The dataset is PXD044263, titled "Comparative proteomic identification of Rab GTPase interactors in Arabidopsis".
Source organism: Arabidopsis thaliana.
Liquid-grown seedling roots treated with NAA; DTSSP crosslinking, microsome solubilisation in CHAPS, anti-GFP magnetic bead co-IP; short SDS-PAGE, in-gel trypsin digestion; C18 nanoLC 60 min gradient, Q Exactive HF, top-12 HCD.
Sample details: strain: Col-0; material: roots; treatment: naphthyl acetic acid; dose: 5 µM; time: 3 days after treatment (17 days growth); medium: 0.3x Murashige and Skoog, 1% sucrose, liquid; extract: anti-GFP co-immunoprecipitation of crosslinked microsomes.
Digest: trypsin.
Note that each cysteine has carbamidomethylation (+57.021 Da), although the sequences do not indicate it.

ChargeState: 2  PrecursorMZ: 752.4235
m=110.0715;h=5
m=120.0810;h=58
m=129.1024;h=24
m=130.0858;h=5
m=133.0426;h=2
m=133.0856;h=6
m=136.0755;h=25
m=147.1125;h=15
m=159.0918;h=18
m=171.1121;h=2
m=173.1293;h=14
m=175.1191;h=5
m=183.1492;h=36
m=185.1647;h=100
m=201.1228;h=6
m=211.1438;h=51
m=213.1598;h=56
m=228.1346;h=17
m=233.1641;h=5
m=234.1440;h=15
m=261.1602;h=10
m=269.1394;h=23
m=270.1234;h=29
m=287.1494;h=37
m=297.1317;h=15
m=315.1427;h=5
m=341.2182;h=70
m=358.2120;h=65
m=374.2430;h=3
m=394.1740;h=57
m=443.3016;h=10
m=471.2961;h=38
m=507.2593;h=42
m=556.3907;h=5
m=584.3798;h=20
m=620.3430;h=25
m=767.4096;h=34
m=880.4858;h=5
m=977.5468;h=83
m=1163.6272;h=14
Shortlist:
1) LVQWPLFLLCSK, 99%
PTMs: only the fixed ones | Calculated monoisotopic mass: 1502.8319 Da | Error: +0.3 ppm | Cleavages seen: 10 of 11 | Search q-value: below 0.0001 | Neutral mass: 1502.832 Da | Residues whose order the peaks leave open: L1-V2
Ion assignments: imm F = 120.0810 | y1-H2O = 129.1024 | y1-NH3 = 130.0858 | imm C(cam) = 133.0426 | y1 = 147.1125 | imm W = 159.0918 | int. PL-CO = 183.1492 | a2 = 185.1647 | int. PL = 211.1438 | b2 = 213.1598 | int. VQ = 228.1346 | int. LF-CO = 233.1641 | y2 = 234.1440 | int. LF = 261.1602 | int. QW-CO = 287.1494 | int. QW = 315.1427 | b3 = 341.2182 | int. PLF = 358.2120 | int. LFL = 374.2430 | y3 = 394.1740 | int. PLFL = 471.2961 | y4 = 507.2593 | int. PLFLL = 584.3798 | y5 = 620.3430 | y6 = 767.4096 | y7 = 880.4858 | y8 = 977.5468 | y9 = 1163.6272